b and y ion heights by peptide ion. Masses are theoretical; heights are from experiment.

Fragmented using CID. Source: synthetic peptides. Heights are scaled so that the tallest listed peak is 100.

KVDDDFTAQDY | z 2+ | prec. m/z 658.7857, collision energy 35
228.17	1	b2
297.11	15	y2
343.20	1	b3
411.19	3	b7^2+
425.17	9	y3
458.22	7	b4
496.20	26	y4
510.74	6	b9^2+
568.25	100	b10^2+
573.25	1	b5
597.25	17	y5
720.32	13	b6
744.32	2	y6
821.37	14	b7
859.35	1	y7
892.40	11	b8
974.37	1	y8
1020.46	31	b9
1089.40	2	y9
1135.49	19	b10

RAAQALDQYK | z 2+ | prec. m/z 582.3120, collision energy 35
228.15	1	b2
249.64	1	b5^2+
299.18	2	b3
306.18	1	b6^2+
310.18	16	y2
333.68	1	y5^2+
363.70	2	b7^2+
369.20	1	y6^2+
427.24	8	b4
433.22	1	y7^2+
438.23	26	y3
498.28	15	b5
504.26	1	y9^2+
509.26	5	b9^2+
553.26	13	y4
611.36	24	b6
666.35	3	y5
726.39	100	b7
737.38	5	y6
854.45	57	b8
865.44	1	y7
936.48	2	y8
1007.52	3	y9
1017.51	35	b9

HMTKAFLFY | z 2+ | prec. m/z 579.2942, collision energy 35
182.08	3	y1
249.63	1	b4^2+
269.11	33	b2
285.15	1	b5^2+
329.15	35	y2
358.68	5	b6^2+
370.15	4	b3
415.22	12	b7^2+
442.23	2	y3
488.76	100	b8^2+
498.25	17	b4
510.76	1	y8^2+
569.29	5	b5
589.30	2	y4
660.34	1	y5
716.35	25	b6
788.43	6	y6
829.44	47	b7
889.48	51	y7
976.51	6	b8
1020.52	22	y8

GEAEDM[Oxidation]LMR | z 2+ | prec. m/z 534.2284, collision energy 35
175.12	11	y1
187.07	15	b2
258.11	10	b3
306.16	20	y2
341.16	1	y5^2+
387.15	12	b4
405.68	2	y6^2+
419.24	13	y3
441.20	100	y7^2+
502.18	22	b5
566.28	13	y4
649.21	4	b6
681.31	47	y5
762.30	14	b7
810.35	35	y6
881.39	50	y7
893.34	23	b8

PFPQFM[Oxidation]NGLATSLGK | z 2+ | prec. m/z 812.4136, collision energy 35
245.13	1	b2
317.22	1	y3
342.18	1	b3
345.21	1	y7^2+
404.25	2	y4
470.24	1	b4
504.26	1	y10^2+
505.30	2	y5
576.34	3	y6
617.31	3	b5
689.42	2	y7
690.35	100	y13^2+
746.44	4	y8
763.89	6	y14^2+
764.34	6	b6
860.48	2	y9
878.39	1	b7
935.41	1	b8
1007.52	3	y10
1048.49	2	b9
1119.53	2	b10
1154.59	5	y11
1220.58	1	b11
1282.65	1	y12
1307.61	1	b12
1379.70	5	y13
1420.69	1	b13
1477.71	1	b14

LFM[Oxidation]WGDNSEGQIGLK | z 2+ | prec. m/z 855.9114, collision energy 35
260.20	1	y2
261.16	2	b2
317.22	25	y3
408.20	21	b3
416.23	1	y8^2+
430.30	19	y4
473.25	1	y9^2+
558.36	3	y5
559.28	1	y11^2+
594.27	11	b4
615.38	33	y6
651.30	9	b5
652.32	7	y12^2+
725.84	100	y13^2+
744.43	20	y7
766.32	13	b6
799.37	19	y14^2+
831.46	25	y8
880.37	5	b7
945.50	25	y9
967.40	5	b8
1060.53	18	y10
1096.44	9	b9
1117.55	62	y11
1153.46	1	b10
1281.52	9	b11
1303.63	57	y12
1394.60	22	b12
1450.66	5	y13
1451.63	6	b13
1564.71	8	b14

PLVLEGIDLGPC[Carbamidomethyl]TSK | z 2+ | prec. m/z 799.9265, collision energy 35
234.14	2	y2
310.21	22	b3
335.19	3	y3
423.30	13	b4
439.21	2	y8^2+
495.22	2	y4
524.26	8	y10^2+
552.34	37	b5
588.78	1	y11^2+
592.28	48	y5
609.36	21	b6
645.32	2	y12^2+
649.30	97	y6
694.86	13	y13^2+
722.44	33	b7
751.40	1	y14^2+
762.38	41	y7
837.47	36	b8
877.41	73	y8
950.56	37	b9
990.49	25	y9
1007.58	22	b10
1047.51	100	y10
1104.63	1	b11
1176.56	45	y11
1264.66	3	b12
1289.64	39	y12
1365.71	7	b13
1388.71	15	y13
1452.74	2	b14
1501.79	1	y14

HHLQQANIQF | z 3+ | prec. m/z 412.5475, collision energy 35
138.07	1	b2^2+
166.09	29	y1
258.64	2	b4^2+
275.13	1	b2
294.14	3	y2
322.67	2	b5^2+
388.21	1	b3
415.21	1	b7^2+
471.75	34	b8^2+
516.27	1	b4
535.78	100	b9^2+
644.33	1	b5
715.36	1	b6
829.41	1	b7
942.49	1	b8
961.51	1	y8

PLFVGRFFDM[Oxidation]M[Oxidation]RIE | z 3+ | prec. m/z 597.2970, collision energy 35
209.13	1	y3^2+
211.14	8	b2
261.14	1	y2
335.71	1	b6^2+
356.16	1	y5^2+
358.21	6	b3
409.24	1	b7^2+
413.68	1	y6^2+
417.25	1	y3
457.28	2	b4
482.77	1	b8^2+
487.21	1	y7^2+
514.30	1	b5
540.29	3	b9^2+
560.74	1	y8^2+
564.28	1	y4
613.80	1	b10^2+
638.79	1	y9^2+
667.30	14	y10^2+
670.40	1	b6
687.32	1	b11^2+
711.32	6	y5
716.84	34	y11^2+
765.37	1	b12^2+
790.37	100	y12^2+
817.47	1	b7
821.92	2	b13^2+
826.34	1	y6
846.92	26	y13^2+
964.54	1	b8
973.41	1	y7
1079.57	1	b9
1120.48	1	y8
1226.60	1	b10
1276.58	1	y9

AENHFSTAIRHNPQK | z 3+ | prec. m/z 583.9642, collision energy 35
201.09	9	b2
275.17	6	y2
300.13	2	b5^2+
312.17	8	y5^2+
315.13	7	b3
372.22	19	y3
394.17	13	b7^2+
446.76	6	y7^2+
452.19	24	b4
482.28	12	y8^2+
486.23	16	b9^2+
486.27	16	y4
564.28	37	b10^2+
576.32	58	y10^2+
599.26	13	b5
623.33	11	y5
632.81	27	b11^2+
649.85	84	y11^2+
686.29	4	b6
689.83	94	b12^2+
718.38	56	y12^2+
738.36	7	b13^2+
775.40	70	y13^2+
779.43	2	y6
787.34	4	b7
802.39	100	b14^2+
839.92	4	y14^2+
858.37	4	b8
892.51	5	y7
963.55	2	y8
971.46	2	b9
1064.60	4	y9
1127.56	2	b10
1151.63	3	y10
1264.62	1	b11
1378.66	1	b12

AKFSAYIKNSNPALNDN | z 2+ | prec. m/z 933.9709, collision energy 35
347.21	2	b3
362.13	5	y3
434.24	3	b4
455.26	1	b8^2+
475.21	7	y4
505.28	7	b5
512.28	3	b9^2+
546.25	2	y5
600.30	1	y11^2+
643.30	49	y6
661.35	1	b12^2+
668.34	14	b6
681.84	1	y12^2+
696.87	6	b13^2+
717.35	1	y13^2+
753.41	24	b14^2+
757.35	7	y7
760.87	1	y14^2+
781.42	36	b7
810.43	18	b15^2+
834.40	3	y15^2+
844.38	4	y8
867.94	100	b16^2+
898.45	4	y16^2+
909.52	15	b8
958.42	5	y9
1023.56	4	b9
1086.52	31	y10
1110.59	12	b10
1199.60	20	y11
1224.64	88	b11
1321.69	5	b12
1362.66	12	y12
1392.73	18	b13
1433.70	5	y13
1505.81	24	b14
1520.73	6	y14
1619.85	1	b15
1667.80	5	y15

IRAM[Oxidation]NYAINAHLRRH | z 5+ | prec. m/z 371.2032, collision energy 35
156.08	4	y1
156.76	6	y3^3+
171.12	1	b3^2+
234.64	1	y3^2+
240.15	2	y5^3+
244.64	5	b4^2+
263.82	1	y6^3+
270.19	8	b2
291.19	2	y4^2+
301.66	15	b5^2+
301.84	15	y7^3+
312.18	2	y2
339.53	30	y8^3+
341.23	7	b3
359.71	9	y5^2+
363.21	62	y9^3+
383.19	22	b6^2+
395.23	11	y6^2+
417.57	33	y10^3+
418.71	8	b7^2+
424.55	1	b11^3+
452.25	100	y7^2+
455.58	14	y11^3+
462.24	1	b12^3+
468.28	2	y3
475.25	1	b8^2+
488.26	8	b4
504.59	1	y12^3+
508.80	23	y8^2+
514.28	4	b13^3+
528.27	5	y13^3+
544.32	11	y9^2+
566.31	1	b14^3+
580.31	1	y14^3+
581.36	1	y4
602.31	9	b5
625.85	1	y10^2+
636.32	1	b11^2+
682.87	1	y11^2+
756.39	1	y12^2+
765.37	1	b6
836.41	1	b7
848.96	1	b14^2+

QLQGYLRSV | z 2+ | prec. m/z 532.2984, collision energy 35
205.12	7	y2
237.66	1	y4^2+
242.15	10	b2
319.19	1	y5^2+
347.70	1	y6^2+
361.22	44	y3
370.21	9	b3
411.73	19	y7^2+
427.23	2	b4
430.24	6	b7^2+
468.27	2	y8^2+
474.30	100	y4
590.29	4	b5
637.37	14	y5
694.39	62	y6
703.38	3	b6
822.45	33	y7
859.48	4	b7
935.53	1	y8
946.51	1	b8

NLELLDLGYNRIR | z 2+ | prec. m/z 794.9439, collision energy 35
228.13	2	b2
288.20	3	y2
357.18	18	b3
389.72	2	y6^2+
444.30	2	y3
446.26	87	y7^2+
470.26	12	b4
503.78	5	y8^2+
558.35	2	y4
560.32	2	y9^2+
583.34	6	b5
616.86	30	y10^2+
651.35	2	b11^2+
681.38	16	y11^2+
698.37	18	b6
707.89	1	b12^2+
721.41	3	y5
737.92	5	y12^2+
778.43	14	y6
811.46	1	b7
868.48	1	b8
891.52	100	y7
1006.54	6	y8
1031.54	1	b9
1119.63	4	y9
1145.58	1	b10
1232.71	2	y10
1301.68	7	b11
1361.75	1	y11
1414.77	11	b12
1474.84	1	y12